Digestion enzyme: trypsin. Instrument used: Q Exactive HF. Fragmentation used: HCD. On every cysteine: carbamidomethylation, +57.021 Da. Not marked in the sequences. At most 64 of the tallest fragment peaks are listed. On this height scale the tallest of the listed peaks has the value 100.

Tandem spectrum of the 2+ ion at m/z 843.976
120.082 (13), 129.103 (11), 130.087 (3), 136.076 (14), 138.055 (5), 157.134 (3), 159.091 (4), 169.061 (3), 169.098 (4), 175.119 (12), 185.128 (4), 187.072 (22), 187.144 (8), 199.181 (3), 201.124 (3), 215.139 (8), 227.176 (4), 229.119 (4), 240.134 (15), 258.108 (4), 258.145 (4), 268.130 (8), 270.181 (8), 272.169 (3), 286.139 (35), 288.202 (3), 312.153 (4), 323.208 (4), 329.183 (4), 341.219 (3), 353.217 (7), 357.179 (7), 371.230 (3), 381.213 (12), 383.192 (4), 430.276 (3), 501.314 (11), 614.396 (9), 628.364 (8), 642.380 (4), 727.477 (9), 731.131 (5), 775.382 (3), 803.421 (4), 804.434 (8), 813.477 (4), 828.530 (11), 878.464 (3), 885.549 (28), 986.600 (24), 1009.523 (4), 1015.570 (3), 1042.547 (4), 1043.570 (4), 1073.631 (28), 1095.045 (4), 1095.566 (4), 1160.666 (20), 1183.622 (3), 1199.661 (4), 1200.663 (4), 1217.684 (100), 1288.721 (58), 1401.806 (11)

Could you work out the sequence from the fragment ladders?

The precursor m/z of 843.976 at charge 2+ translates to a neutral mass of 1685.937 Da.

Take water plus a proton (19.018) as the start and read the y series from the C-terminus:
y1 175.119: +156.101 = R
y2 288.202: +113.083 = L/I
y4 430.276: +142.074 = a gap consistent with A + A
y5 501.314: +71.038 = A
y6 614.396: +113.082 = L/I
y7 727.477: +113.081 = L/I
y8 828.530: +101.053 = T
y9 885.549: +57.019 = G
y10 986.600: +101.051 = T
y11 1073.631: +87.031 = S
y12 1160.666: +87.035 = S
y13 1217.684: +57.018 = G
y14 1288.721: +71.037 = A
y15 1401.806: +113.085 = L/I
Gap between the last y ion and the whole peptide (MH+): 285.14 = maybe E + R, or V + W; order not shown

The b series is read from the N-terminus and starts from a proton (1.007):
b ion 187.072: +186.065 = maybe W, or A + D, or E + G; order not shown
b ion 286.139: +99.067 = V

Result: <186.065>VLAGSSTGTLLA<142.074>LR, incomplete where a mass is shown. L is written for L/I.

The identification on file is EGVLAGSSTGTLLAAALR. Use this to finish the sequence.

EG weighs 186.064, for the gap of 186.065.
AA weighs 142.074, for the gap of 142.074.
The peptide's calculated mass is 1685.931 Da.

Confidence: very high, 99%
Marked peaks:
m/z 157.13: internal LA-CO
m/z 169.06: b2-H2O
m/z 175.12: y1
m/z 185.13: internal LA
m/z 187.07: b2
m/z 187.14: internal TL-CO
m/z 199.18: internal LL-CO
m/z 215.14: internal TL
m/z 227.18: internal LL
m/z 258.15: a3
m/z 268.13: b3-H2O
m/z 270.18: internal GVL
m/z 286.14: b3
m/z 288.20: y2
m/z 329.18: internal LAGS
m/z 341.22: internal GVLA
m/z 381.21: b4-H2O
m/z 430.28: y4
m/z 501.31: y5
m/z 614.40: y6
m/z 727.48: y7
m/z 828.53: y8
m/z 885.55: y9
m/z 986.60: y10
m/z 1073.63: y11
m/z 1160.67: y12
m/z 1200.66: y13-NH3
m/z 1217.68: y13
m/z 1288.72: y14
m/z 1401.81: y15